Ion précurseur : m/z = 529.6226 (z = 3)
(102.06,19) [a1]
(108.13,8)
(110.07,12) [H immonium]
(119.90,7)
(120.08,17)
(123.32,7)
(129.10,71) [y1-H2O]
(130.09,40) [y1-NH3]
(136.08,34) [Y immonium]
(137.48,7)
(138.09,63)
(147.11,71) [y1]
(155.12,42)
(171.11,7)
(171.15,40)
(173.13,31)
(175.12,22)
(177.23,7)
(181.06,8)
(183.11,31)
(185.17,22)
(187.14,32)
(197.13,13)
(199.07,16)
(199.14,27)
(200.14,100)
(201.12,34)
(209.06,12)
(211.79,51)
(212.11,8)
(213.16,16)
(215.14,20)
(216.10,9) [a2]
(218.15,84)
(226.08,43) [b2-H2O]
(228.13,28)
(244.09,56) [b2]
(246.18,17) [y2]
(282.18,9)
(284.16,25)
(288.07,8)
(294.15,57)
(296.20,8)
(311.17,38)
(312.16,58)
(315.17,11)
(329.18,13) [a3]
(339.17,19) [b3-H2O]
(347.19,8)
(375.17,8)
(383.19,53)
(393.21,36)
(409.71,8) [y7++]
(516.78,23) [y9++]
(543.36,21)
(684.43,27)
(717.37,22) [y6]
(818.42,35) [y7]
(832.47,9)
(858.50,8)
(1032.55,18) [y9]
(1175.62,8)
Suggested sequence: ENIVVTLTHNGYVK, probability 0.90
Modified residues: none | Chemical formula: C71H115N19O22 | Error: -0.3 ppm | Intensity explained: 31% | Bonds covered: 6 of 13 | Protein: DNA gyrase subunit A (gyrA, P05653) | Species: Bacillus subtilis

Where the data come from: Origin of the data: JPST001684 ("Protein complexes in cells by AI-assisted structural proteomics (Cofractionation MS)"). Taxon: Bacillus subtilis subsp. subtilis str. 168. Experimental condition: strain: 168. Digest: trypsin. Spectra from Q Exactive.